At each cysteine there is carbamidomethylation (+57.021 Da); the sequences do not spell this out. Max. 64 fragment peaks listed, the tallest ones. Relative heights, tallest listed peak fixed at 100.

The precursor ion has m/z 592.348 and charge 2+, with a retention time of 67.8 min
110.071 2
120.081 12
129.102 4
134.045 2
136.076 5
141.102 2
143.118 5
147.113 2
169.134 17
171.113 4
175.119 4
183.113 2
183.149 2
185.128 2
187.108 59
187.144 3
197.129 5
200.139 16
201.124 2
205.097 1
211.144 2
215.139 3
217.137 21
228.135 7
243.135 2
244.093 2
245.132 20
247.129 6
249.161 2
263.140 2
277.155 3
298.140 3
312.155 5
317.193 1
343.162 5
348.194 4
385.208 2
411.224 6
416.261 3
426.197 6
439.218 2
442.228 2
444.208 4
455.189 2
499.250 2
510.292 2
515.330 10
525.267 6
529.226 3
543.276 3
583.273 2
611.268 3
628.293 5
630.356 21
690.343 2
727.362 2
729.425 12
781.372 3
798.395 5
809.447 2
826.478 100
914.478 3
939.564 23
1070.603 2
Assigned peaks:
- 175.119: y1
- 317.193: y3
- 416.261: y4
- 515.330: y5
- 630.356: y6
- 729.425: y7
- 826.478: y8
- 939.564: y9
- 1070.603: y10
- 245.132: b2
- 809.447: y8-NH3
- 217.137: a2
- 143.118: VA-CO internal
- 169.134: PV-CO internal
- 171.113: VA internal
- 183.149: LP-CO internal
- 197.129: PV internal
- 211.144: LP internal
- 312.155: PVD internal
- 385.208: DVVA internal
- 411.224: PVDV internal
- 510.292: PVDVV internal
Candidate: LMLPVDVVAAR 99%
PTMs: none
Formula: C53H94N14O14S
Share of listed intensity explained: 56%
Backbone bonds with an ion: 9 of 10
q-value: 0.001
Measured neutral mass: 1182.681 Da

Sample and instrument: enzyme=trypsin. The experiment used Orbitrap Exploris 480 as its mass spectrometer.